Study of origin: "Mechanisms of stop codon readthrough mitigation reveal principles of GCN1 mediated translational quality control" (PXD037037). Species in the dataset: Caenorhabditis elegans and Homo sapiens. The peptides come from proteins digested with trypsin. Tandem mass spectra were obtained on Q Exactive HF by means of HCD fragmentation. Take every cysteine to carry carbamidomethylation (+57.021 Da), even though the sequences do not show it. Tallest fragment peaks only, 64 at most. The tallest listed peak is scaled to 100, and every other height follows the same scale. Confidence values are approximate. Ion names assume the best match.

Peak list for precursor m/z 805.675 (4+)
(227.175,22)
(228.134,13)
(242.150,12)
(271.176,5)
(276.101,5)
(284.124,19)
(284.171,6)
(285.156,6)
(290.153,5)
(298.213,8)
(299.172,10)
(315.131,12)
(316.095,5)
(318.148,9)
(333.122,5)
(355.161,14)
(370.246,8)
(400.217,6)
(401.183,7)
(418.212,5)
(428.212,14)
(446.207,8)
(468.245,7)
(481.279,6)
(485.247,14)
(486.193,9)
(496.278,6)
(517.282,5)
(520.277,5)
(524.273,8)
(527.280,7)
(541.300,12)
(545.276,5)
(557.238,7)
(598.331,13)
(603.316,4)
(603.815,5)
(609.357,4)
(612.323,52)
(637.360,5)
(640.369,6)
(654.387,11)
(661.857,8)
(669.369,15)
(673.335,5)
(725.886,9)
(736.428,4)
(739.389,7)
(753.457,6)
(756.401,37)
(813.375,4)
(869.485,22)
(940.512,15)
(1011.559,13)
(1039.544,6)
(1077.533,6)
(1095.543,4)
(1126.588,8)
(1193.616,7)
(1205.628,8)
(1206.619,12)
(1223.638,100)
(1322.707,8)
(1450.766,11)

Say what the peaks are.
284.171: y2 +HK
485.247: y4 +SN
598.331: y5 +L
669.369: y6 +A
756.401: y7 +S
869.485: y8 +L
1011.559: y10 +AA
1126.588: y11 +D
1223.638: y12 +P
612.323: y12++
1322.707: y13 +V
661.857: y13++
1450.766: y15 +GA
725.886: y15++
227.175: b2 +II
298.213: b3 +A
541.300: b5 +EN
654.387: b6 +L
753.457: b7 +V
1039.544: b10 +DNG
1205.628: y12-H2O
1206.619: y12-NH3
603.316: y12-H2O++
603.815: y12-NH3++
524.273: b5-NH3
637.360: b6-NH3
736.428: b7-NH3
1193.616: b12-H2O
228.134: internal NL
242.150: internal LQ
276.101: internal QM[+15.9949]
284.124: internal PDA
299.172: internal GIGA
315.131: internal AEN
318.148: internal M[+15.9949]GI
333.122: internal QM[+15.9949]G
355.161: internal PDAA
428.212: internal IAEN
446.207: internal LQM[+15.9949]G
468.245: internal PDAAL

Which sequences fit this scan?
IIAENLVDNGATLQM[+15.9949]GIGAVPDAALSALSNHK, 99%

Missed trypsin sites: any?
No.

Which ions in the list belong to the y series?
y2, y4, y5, y6, y7, y8, y10, y11, y12, y13 and y15.

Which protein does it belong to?
Acetyl-CoA hydrolase (acer-1, Q18599, Caenorhabditis elegans), residues 234 to 265.

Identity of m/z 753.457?
The signal at m/z 753.457 is annotated b7: the first 7 residues (IIAENLV), charge 1+.